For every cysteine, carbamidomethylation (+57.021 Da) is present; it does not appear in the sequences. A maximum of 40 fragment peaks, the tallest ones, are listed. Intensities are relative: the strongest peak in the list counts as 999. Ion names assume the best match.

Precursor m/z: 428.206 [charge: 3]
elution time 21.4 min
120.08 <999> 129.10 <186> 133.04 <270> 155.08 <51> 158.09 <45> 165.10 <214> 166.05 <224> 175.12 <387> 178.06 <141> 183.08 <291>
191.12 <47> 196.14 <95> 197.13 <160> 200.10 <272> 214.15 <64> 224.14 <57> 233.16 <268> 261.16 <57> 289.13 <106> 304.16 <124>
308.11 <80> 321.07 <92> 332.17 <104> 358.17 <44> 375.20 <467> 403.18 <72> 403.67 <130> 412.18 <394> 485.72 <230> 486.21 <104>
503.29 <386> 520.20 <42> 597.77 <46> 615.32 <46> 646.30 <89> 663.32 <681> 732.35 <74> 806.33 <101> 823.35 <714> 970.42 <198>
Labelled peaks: y1 +R at 175.12, y2 +E at 304.16, y3 +A at 375.20, y4 +K at 503.29, y5 +C at 663.32, y5++ at 332.17, y6 +C at 823.35, y6++ at 412.18, y7 +F at 970.42, y7++ at 485.72, b2 +AQ at 200.10, y1-NH3 at 158.09, y3-NH3 at 358.17, y5-NH3 at 646.30, y6-NH3 at 806.33, y6-H2O++ at 403.18, y6-NH3++ at 403.67, y9-NH3++ at 597.77, b2-NH3 at 183.08, internal-LF-CO at 233.16, internal-LF at 261.16, internal-CK at 289.13, internal-FC at 308.11, internal-CC at 321.07, internal-CCKA at 520.20, Imm-F at 120.08, Imm-C(cam) at 133.04
Proposed peptides:
1. AQLFCCKAER - almost certain
Modified residues: only the fixed ones; Chemical formula: C53H87N17O16S2; Calculated monoisotopic mass: 1281.5958 Da; Explained intensity: 82%; Bond coverage: 8 of 9

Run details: The experiment used HCD for fragmentation. Origin: chemical peptide synthesis.